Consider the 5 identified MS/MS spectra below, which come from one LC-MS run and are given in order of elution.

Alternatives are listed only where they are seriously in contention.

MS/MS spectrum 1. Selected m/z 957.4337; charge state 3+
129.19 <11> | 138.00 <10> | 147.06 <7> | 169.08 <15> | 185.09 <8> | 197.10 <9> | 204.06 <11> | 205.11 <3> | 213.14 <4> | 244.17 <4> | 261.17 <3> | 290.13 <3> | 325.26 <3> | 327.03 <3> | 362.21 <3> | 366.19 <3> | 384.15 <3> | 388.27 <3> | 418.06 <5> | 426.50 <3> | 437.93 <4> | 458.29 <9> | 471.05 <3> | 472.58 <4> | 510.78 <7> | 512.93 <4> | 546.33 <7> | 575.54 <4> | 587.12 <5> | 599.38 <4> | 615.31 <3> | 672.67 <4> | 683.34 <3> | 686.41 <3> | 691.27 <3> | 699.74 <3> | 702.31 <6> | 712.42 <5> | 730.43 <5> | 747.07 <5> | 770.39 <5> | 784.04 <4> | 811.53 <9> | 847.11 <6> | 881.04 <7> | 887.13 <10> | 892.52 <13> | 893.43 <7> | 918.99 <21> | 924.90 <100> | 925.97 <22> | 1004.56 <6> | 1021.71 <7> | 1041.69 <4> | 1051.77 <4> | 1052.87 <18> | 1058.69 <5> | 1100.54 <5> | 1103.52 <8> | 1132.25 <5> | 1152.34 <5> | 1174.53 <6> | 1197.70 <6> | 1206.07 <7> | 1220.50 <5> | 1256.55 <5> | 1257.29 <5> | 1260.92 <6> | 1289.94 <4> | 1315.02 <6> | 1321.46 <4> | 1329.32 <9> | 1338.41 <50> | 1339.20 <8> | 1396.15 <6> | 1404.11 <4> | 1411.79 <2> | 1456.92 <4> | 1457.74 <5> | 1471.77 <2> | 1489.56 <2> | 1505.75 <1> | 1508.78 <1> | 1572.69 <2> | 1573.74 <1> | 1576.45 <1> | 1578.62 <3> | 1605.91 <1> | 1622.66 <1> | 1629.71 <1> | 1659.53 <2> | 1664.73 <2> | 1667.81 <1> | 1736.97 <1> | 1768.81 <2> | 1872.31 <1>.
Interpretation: VPPGSMNSHNLDQNMNDSRDDALTNK
Est. probability: 99%
Error: +2.6 ppm | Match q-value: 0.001
Fragment assignments: 147.06 y1 +K, 261.17 y2 +N, 362.21 y3 +T, 546.33 y5 +AL, 811.53 y14^2, 892.52 y24^3, 197.10 b2 +VP, 683.34 b7, 770.39 b8 +S, 1622.66 b15, 129.19 y1-H2O, 244.17 y2-NH3, 458.29 y4-NH3, 169.08 a2

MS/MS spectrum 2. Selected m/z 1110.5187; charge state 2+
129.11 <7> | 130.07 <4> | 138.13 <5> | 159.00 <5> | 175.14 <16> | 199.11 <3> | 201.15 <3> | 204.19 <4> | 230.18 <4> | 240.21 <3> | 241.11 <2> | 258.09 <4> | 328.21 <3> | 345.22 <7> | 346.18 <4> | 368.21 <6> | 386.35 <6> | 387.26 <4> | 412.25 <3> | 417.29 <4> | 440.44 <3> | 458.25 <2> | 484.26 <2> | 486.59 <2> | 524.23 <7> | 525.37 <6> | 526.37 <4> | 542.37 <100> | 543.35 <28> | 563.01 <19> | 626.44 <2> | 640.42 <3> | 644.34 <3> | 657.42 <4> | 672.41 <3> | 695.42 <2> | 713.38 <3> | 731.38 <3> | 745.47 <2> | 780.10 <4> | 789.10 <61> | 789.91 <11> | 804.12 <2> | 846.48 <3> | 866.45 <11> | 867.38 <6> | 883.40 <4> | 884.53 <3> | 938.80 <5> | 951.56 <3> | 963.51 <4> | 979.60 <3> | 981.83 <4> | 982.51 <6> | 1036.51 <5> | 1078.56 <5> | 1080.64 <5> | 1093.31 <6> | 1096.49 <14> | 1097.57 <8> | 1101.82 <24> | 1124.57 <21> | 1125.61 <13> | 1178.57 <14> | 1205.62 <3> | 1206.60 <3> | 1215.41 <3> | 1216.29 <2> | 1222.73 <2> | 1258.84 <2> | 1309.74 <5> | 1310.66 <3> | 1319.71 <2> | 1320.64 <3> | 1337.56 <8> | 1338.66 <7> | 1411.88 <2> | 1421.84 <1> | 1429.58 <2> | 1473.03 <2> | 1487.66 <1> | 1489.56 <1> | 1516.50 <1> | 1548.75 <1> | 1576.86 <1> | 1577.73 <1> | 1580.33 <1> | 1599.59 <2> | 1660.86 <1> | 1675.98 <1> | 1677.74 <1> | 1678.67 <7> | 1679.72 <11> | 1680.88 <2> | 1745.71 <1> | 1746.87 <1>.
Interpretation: WASLADSYSDAGLPEDGPGRR
Est. probability: 99%
Error: -0.7 ppm | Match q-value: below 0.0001
Fragment assignments: 175.14 y1 +R, 542.37 y5, 657.42 y6 +D, 883.40 y8 +PE, 1124.57 y11 +AGL, 563.01 y11^2, 745.47 y14^2 +YSD, 789.10 y15^2 +S, 846.48 y16^2 +D, 258.09 b2 +WA, 345.22 b3 +S, 458.25 b4 +L, 644.34 b6 +AD, 731.38 b7 +S, 1096.49 b10 +YSD, 1337.56 b13 +AGL, 1678.67 b16 +PED, 524.23 y5-H2O, 640.42 y6-NH3, 979.60 y9-NH3, 1036.51 y10-NH3, 240.21 b2-H2O, 626.44 b6-H2O, 713.38 b7-H2O, 963.51 b9-H2O, 1078.56 b10-H2O, 1206.60 b12-H2O, 1319.71 b13-H2O, 230.18 a2, 866.45 a8 or y8-NH3, 1101.82 p-H2O^2, 543.35 y5+i, 1097.57 b10+i, 1125.61 y11+i, 1338.66 b13+i

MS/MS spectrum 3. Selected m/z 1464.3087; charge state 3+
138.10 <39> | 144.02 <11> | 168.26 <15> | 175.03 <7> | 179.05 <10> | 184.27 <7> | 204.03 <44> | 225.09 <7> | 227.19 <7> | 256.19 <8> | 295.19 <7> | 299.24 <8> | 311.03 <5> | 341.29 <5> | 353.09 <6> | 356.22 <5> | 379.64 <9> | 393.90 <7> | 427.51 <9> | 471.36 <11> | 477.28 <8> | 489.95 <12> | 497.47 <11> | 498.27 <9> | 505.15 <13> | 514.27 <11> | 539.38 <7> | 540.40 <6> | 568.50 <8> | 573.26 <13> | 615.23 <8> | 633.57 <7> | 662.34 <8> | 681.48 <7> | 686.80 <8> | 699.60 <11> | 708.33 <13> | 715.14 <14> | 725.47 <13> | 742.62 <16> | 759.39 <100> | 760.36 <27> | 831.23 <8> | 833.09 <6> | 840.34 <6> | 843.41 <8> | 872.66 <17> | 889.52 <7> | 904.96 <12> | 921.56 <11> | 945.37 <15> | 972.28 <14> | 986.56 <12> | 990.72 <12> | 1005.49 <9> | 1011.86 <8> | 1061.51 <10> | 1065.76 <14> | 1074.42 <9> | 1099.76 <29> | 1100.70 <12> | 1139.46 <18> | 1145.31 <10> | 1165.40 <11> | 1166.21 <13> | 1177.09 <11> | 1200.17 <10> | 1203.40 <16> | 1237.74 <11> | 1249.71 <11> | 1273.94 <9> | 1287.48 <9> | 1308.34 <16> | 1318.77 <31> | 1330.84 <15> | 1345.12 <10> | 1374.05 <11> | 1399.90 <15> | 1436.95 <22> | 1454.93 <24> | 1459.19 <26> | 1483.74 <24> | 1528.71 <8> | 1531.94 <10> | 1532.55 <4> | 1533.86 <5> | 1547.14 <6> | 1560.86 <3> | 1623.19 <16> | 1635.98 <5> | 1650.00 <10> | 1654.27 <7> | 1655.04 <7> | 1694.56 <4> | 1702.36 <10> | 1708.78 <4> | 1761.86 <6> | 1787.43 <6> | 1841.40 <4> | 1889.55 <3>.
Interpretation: RGEKDETEYEYSGSEEEEEENDSGEPSSILNLPGESTLR
Est. probability: 90%
Error: +0.9 ppm | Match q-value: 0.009
Fragment assignments: 175.03 y1 +R, 662.34 y6, 759.39 y7 +P, 872.66 y8 +L, 986.56 y9 +N, 1099.76 y10 +L, 1483.74 y14, 742.62 y14^2, 471.36 b4, 715.14 b6 +DE, 945.37 b8 +TE, 1889.55 b16, 1074.42 b18^2 +EE, 1203.40 b20^2 +EE, 1454.93 b25^2, 760.36 y7+i, 1100.70 y10+i

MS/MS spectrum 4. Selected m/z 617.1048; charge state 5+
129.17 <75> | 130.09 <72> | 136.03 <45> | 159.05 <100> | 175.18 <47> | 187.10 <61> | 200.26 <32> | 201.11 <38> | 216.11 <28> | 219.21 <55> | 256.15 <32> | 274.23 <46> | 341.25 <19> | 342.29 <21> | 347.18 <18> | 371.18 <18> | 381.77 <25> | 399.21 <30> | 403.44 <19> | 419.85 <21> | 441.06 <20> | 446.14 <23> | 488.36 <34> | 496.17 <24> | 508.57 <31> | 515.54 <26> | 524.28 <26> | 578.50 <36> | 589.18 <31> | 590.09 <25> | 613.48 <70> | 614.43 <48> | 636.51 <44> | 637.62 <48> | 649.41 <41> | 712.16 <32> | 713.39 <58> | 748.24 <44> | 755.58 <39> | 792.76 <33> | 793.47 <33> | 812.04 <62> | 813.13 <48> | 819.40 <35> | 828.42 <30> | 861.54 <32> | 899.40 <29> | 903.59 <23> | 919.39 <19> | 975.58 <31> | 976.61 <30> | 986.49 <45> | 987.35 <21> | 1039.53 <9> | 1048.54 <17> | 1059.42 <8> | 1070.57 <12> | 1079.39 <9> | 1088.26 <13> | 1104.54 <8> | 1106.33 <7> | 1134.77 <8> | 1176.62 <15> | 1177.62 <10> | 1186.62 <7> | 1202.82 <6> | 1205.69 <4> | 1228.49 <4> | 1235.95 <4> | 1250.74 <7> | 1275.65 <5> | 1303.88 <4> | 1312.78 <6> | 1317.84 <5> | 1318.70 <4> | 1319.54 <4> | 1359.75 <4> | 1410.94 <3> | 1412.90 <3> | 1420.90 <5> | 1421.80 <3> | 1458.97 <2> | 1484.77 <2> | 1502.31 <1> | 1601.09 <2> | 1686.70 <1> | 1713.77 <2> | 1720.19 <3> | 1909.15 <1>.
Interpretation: KKNPFEESSEPWDSSMNLFSKPIEVR
Est. probability: 99%
Error: -1.2 ppm | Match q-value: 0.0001
Fragment assignments: 175.18 y1 +R, 274.23 y2 +V, 403.44 y3 +E, 613.48 y5 +PI, 828.42 y7 +SK, 975.58 y8 +F, 488.36 y8^2, 1202.82 y10 +NL, 1420.90 y12 +SM, 812.04 y14^2 +DS, 129.17 b2^2 +KK, 524.28 b9^2, 1176.62 b10 +E, 589.18 b10^2, 637.62 b11^2 +P, 256.15 y2-H2O, 1070.57 y9-H2O, 515.54 b9-H2O^2, 371.18 b3 or y6^2, 159.05 imm(W), 1177.62 b10+i, 1421.80 y12+i

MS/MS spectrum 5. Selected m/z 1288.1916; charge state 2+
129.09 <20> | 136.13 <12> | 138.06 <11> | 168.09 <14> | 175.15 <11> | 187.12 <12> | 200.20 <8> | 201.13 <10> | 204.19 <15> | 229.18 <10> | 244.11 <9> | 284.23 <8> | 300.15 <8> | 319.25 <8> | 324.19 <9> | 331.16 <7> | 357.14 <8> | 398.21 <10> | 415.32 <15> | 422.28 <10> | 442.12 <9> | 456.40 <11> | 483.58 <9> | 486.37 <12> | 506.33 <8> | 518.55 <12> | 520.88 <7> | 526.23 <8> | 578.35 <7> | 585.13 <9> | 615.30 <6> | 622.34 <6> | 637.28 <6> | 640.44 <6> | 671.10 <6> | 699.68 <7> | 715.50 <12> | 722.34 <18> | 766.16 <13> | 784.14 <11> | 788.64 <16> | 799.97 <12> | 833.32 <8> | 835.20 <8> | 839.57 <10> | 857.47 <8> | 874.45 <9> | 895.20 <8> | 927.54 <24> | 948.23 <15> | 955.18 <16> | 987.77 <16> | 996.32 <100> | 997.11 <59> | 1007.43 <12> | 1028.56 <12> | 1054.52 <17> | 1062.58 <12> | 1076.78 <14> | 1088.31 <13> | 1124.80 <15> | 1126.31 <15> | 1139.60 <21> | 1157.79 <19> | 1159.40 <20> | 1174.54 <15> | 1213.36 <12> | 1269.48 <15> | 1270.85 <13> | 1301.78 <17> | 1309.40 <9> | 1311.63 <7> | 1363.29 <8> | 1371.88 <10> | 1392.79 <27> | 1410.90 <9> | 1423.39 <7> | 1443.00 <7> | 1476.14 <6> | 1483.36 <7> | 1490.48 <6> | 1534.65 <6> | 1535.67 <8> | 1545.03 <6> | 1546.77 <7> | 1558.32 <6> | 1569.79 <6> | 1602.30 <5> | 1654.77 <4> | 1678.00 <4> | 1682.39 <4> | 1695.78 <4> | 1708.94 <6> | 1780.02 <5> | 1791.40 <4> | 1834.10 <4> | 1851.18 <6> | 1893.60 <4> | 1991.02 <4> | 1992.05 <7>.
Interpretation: VEADVAPPQVQGDLKTPDLSVQLR
Est. probability: 99%
Error: +1.3 ppm | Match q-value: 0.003
Fragment assignments: 175.15 y1 +R, 715.50 y6, 927.54 y8 +PD, 1028.56 y9 +T, 1569.79 y14, 835.20 y15^2 +V, 1991.02 y18 +PPQ, 996.32 y18^2, 229.18 b2 +VE, 300.15 b3 +A, 415.32 b4 +D, 585.13 b6 +VA, 1139.60 y10-NH3, 1780.02 y16-NH3, 201.13 a2, 486.37 a5, 398.21 y3-H2O or b4-NH3, 1174.54 b12-NH3 or y22^2

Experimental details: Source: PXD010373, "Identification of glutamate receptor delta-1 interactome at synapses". The origin of the sample is Mus musculus. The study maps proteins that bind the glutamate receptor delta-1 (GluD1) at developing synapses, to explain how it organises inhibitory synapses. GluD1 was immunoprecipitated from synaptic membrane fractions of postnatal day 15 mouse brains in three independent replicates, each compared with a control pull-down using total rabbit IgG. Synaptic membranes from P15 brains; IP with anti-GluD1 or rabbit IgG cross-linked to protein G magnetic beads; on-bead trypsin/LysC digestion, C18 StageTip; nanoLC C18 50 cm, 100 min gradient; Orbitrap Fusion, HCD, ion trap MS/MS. The sample: strain: Swiss; material: brain synaptic membrane fraction; time: postnatal day 15; extract: immunoprecipitation, on-bead tryptic digest. Cleaved with trypsin. These are HCD spectra acquired on Orbitrap Fusion Lumos. MS2 resolution: low (0.5 m/z tolerance).